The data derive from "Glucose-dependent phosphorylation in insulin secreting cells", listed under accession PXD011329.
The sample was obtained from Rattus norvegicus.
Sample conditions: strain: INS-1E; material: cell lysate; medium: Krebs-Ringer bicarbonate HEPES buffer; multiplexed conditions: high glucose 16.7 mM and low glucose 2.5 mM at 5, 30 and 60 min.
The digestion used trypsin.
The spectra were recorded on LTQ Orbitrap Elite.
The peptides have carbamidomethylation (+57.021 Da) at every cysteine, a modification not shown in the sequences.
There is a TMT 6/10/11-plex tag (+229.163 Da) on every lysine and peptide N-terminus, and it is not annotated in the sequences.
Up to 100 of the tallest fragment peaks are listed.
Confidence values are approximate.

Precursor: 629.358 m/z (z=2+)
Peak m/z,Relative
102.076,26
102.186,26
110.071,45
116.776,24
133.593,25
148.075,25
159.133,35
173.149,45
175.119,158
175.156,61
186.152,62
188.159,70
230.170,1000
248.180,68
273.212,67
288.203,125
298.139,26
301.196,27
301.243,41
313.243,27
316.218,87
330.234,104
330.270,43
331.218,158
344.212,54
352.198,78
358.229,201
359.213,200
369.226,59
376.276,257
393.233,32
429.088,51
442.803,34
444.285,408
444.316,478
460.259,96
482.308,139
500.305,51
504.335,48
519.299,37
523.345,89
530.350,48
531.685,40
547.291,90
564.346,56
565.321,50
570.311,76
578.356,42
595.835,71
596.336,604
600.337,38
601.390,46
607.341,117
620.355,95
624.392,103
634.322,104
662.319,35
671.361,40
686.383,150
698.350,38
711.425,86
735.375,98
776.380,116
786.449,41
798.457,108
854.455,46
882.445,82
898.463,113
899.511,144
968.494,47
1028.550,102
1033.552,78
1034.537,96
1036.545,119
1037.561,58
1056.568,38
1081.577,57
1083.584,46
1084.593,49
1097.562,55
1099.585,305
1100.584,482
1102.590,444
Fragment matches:
* 376.276 = y1 +K
* 523.345 = y2 +F
* 624.392 = y3 +T
* 711.425 = y4 +S
* 798.457 = y5 +S
* 899.511 = y6 +T
* 359.213 = b1 +E
* 460.259 = b2 +T
* 547.291 = b3 +S
* 634.322 = b4 +S
* 735.375 = b5 +T
* 882.445 = b6 +F
* 331.218 = a1
* 519.299 = a3
* 620.355 = precursor-H2O++
* 230.170 = cleaved tag
Peptide call: ETSSTFK (99%)
Modifications: only the fixed ones; Molecular formula: C50[13C]8H94N10[15N]2O18; Theoretical neutral mass: 1256.7018 Da; Matched intensity: 29%; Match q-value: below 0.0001; Source protein: E3 SUMO-protein ligase RanBP2 (Ranbp2, A0A8I5YC36); Species: Rattus norvegicus; Precursor neutral mass: 1256.701 Da; Order taken from the database: none